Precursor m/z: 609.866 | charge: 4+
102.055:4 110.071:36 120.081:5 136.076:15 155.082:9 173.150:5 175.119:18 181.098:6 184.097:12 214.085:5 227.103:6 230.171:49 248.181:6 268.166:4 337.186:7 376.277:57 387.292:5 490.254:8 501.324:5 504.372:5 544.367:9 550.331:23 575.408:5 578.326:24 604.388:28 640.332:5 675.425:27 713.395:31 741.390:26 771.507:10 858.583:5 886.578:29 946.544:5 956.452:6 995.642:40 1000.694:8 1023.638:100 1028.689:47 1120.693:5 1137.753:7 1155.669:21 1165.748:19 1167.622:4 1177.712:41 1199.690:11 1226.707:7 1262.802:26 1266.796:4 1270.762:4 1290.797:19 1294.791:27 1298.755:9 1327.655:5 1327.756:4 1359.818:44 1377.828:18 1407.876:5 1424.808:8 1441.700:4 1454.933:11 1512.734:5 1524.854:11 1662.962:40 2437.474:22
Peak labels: y1 376.277 | y2 604.388 | y3 675.425 | y6 946.544 | b4 886.578 | b5 1023.638 | b6 1120.693 | b7 1177.712 | b8 1290.797 | b9 1377.828 | b12 1662.962 | y10-H2O 1298.755 | b9-H2O 1359.818 | a4 858.583 | a5 995.642 | a8 1262.802 | int(PG) 155.082 | int(PGL) 268.166 | imm E 102.055 | imm H 110.071 | intact tag 230.171
Sequence: [TMT6plex]-IK[TMT6plex]GEHPGLSIGDVAK[Succinyl]K[TMT6plex], probability 90%
Theoretical neutral mass: 2435.4356 Da; Bonds covered: 11 of 15; Observed mass: 2435.435 Da; Order not fixed by the main ion series: I1-E4, G11-D12

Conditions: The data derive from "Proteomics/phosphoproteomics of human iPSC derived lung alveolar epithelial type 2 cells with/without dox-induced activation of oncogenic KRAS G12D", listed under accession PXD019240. Sample species: Homo sapiens. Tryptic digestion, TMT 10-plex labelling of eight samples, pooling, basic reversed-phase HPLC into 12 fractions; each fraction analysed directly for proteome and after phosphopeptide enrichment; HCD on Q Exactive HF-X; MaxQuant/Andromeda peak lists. Sample details: strain: iPSC line with NKX2-1 GFP and SFTPC tdTomato reporters; material: iPSC-derived alveolar epithelial type 2 cells; genotype: doxycycline-inducible KRAS G12D in AAVS1; extract: whole proteome; tmt mix: doxycycline vs vehicle. The digesting enzyme was trypsin. Data were collected on Q Exactive HF-X. Fragments with a clear isotope pattern were recalculated as singly charged ions.